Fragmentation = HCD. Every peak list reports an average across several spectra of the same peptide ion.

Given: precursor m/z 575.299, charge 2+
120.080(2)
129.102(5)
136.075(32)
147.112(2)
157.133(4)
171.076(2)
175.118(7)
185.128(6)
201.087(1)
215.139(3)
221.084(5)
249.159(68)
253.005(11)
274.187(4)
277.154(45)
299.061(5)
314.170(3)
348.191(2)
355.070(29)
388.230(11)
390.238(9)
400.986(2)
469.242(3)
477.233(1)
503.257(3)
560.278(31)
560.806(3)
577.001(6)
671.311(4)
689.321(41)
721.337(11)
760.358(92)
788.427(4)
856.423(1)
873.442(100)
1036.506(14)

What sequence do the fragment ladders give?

Precursor m/z = 575.299, charge = 2+, neutral mass = 1148.583 Da.

Here is the y series, read from the C-terminus and starting from water plus a proton (19.018):
y1 175.118: +156.100 = R
y2 274.187: +99.069 = V
y3 388.230: +114.043 = N
y4 503.257: +115.027 = D
y5 560.278: +57.021 = G
y6 689.321: +129.043 = E
y7 760.358: +71.037 = A
y8 873.442: +113.084 = L/I
y9 1036.506: +163.064 = Y
End of the y ladder to MH+: 113.08 = L/I

b series, read from the N-terminus, beginning at a proton (1.007):
b2 277.154: +276.147 = perhaps L/I + Y (order unknown)
b3 390.238: +113.084 = L/I

Calculated mass 1148.583 Da; matched peptide LYLAEGDNVR. The ladders do not distinguish L from I.

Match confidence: firm, 99%
Peaks accounted for: 175.12 (y1+), 274.19 (y2+), 388.23 (y3+), 503.26 (y4+), 560.28 (y5+), 689.32 (y6+), 760.36 (y7+), 873.44 (y8+), 1036.51 (y9+), 277.15 (b2+), 390.24 (b3+), 671.31 (y6-H2O+), 856.42 (y8-NH3+), 249.16 (a2+), 157.13 (int LA-CO), 185.13 (int LA), 201.09 (int AE), 314.17 (int LAE), 348.19 (int YLA), 477.23 (int YLAE), 136.08 (immonium Y)